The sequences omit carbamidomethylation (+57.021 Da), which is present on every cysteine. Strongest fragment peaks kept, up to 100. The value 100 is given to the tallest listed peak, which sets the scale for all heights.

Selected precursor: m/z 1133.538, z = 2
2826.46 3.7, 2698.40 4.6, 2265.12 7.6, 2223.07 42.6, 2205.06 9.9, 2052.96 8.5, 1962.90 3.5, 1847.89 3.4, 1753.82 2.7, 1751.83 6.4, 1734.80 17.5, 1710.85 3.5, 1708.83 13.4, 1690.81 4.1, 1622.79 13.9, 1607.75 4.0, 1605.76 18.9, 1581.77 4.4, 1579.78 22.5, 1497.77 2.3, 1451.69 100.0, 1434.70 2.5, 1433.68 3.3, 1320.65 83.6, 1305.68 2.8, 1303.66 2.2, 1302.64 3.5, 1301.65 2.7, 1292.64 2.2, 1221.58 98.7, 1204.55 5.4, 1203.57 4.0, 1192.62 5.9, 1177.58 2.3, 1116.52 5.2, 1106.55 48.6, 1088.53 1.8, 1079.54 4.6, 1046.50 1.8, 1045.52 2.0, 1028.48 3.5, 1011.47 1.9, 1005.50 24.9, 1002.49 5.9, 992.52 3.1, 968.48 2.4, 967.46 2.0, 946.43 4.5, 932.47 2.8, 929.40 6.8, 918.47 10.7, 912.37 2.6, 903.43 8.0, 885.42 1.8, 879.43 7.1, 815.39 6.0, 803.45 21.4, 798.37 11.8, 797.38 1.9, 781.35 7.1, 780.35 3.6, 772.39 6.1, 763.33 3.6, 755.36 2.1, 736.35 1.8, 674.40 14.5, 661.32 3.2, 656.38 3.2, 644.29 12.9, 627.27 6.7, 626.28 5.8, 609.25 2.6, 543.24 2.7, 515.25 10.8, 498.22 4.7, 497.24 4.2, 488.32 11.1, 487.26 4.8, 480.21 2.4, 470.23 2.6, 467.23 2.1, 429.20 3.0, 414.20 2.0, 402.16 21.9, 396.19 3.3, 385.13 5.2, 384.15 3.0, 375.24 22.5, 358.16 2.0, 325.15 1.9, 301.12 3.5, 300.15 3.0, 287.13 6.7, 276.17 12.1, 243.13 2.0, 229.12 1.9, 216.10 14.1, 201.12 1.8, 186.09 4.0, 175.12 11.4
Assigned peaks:
175.12  y1 +R
276.17  y2 +T
375.24  y3 +V
488.32  y4 +I
674.40  y5 +W
803.45  y6 +E
918.47  y7 +D
1005.50  y8 +S
1106.55  y9 +T
1221.58  y10 +D
1320.65  y11 +V
1451.69  y12 +M
1622.79  y13 +K(carb)
1751.83  y14 +E
216.10  b2 +TN
287.13  b3 +A
402.16  b4 +D
515.25  b5 +L
644.29  b6 +E
815.39  b7 +K(carb)
946.43  b8 +M
1088.53  y9-H2O
1203.57  y10-H2O
1204.55  y10-NH3
1302.64  y11-H2O
1433.68  y12-H2O
1605.76  y13-NH3
1734.80  y14-NH3
1847.89  y15-NH3
1962.90  y16-NH3
384.15  b4-H2O
385.13  b4-NH3
497.24  b5-H2O
498.22  b5-NH3
626.28  b6-H2O
627.27  b6-NH3
797.38  b7-H2O
798.37  b7-NH3
929.40  b8-NH3
1028.48  b9-NH3
487.26  a5
186.09  internal NA
201.12  internal VT
229.12  internal DL
243.13  internal LE
301.12  internal NAD
358.16  internal DLE
414.20  internal NADL
429.20  internal ADLE
Suggested sequence: TNADLEK(carb)MVDTSDEWIVTR (very likely)
Elemental formula: C95H152N26O36S | Monoisotopic mass: 2265.0583 Da | Matched intensity: 73% | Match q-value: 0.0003 | Source protein: Beta-ketoacyl-[acyl-carrier-protein] synthase III (fabH, A0ABD0BL16) | Residues: 18-36

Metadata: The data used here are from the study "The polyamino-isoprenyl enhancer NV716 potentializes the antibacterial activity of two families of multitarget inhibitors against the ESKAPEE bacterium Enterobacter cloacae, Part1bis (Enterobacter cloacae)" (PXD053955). Sample: Enterobacter cloacae. Conditions of this sample: strain: ATCC 23355; material: cell lysate; extract: streptavidin enrichment of click-labelled proteins. The peptides result from digestion with trypsin. The experiment used Q Exactive Plus as its mass spectrometer. Fragments with a clear isotope pattern were recalculated as singly charged ions.